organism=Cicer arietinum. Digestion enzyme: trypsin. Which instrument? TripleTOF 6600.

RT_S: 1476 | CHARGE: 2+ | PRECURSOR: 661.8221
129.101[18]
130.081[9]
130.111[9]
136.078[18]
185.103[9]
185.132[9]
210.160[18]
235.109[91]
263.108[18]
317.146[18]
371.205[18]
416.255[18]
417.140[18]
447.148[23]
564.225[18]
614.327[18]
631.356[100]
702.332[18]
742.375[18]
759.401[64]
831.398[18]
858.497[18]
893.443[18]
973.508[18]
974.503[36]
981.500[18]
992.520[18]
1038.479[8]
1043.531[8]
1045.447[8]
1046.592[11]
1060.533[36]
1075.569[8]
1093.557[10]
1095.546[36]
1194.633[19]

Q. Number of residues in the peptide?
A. It has 11 residues.

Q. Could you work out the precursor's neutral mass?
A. Computed: 1321.630 Da. Method: (m/z − 1.00728) × 2.

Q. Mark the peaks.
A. 235.109 -> a2, 263.108 -> b2, 371.205 -> y6-H2O++, 416.255 -> y3, 447.148 -> b4-H2O, 564.225 -> b5, 614.327 -> y5-NH3, 631.356 -> y5, 742.375 -> y6-NH3, 759.401 -> y6, 973.508 -> y8, 1043.531 -> y9-NH3, 1060.533 -> y9

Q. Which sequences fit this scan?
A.
- DFSDVQSQIQR | 0.98